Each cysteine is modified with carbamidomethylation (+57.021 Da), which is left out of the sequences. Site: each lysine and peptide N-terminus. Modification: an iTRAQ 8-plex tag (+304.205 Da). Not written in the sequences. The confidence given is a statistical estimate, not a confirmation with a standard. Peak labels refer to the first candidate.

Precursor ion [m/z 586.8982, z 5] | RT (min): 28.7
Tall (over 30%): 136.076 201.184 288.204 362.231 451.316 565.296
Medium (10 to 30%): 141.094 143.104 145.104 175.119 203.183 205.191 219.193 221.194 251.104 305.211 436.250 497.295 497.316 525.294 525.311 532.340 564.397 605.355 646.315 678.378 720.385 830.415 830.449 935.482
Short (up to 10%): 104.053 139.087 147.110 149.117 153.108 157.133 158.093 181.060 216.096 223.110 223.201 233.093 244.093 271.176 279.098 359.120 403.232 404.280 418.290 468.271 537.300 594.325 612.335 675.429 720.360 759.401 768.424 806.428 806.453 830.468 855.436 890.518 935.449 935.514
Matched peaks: 136.076: Imm-Y, 158.093: y1-NH3+, 175.119: y1+, 271.176: y2-NH3+, 288.204: y2+, 305.211: tag ion, 359.120: int. NED, 362.231: b1+, 403.232: y3+, 497.295: a2+, 525.294: b2+, 594.325: b3-H2O+, 605.355: int. DGK, 612.335: b3+, 646.315: y5+, 720.385: int. DGKD, 759.401: y6+, 768.424: int. YDGK, 830.449: y7+, 855.436: b10++
Potential peptides:
* GYSQDSYDGKDYIALNEDLR (99%)
PTMs: only the fixed ones; Calculated mass: 2929.4555 Da; Error: -0.3 ppm; Explained intensity: 47%; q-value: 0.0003; Precursor neutral mass: 2929.455 Da; Order not shown by the fragments: Q4-K10, D11-I13, N16-E17

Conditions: Biological source: Felis catus. Sample conditions: time: 7 days post-infection. Proteins were cut into peptides with trypsin. The mass spectrometer was TripleTOF 5600.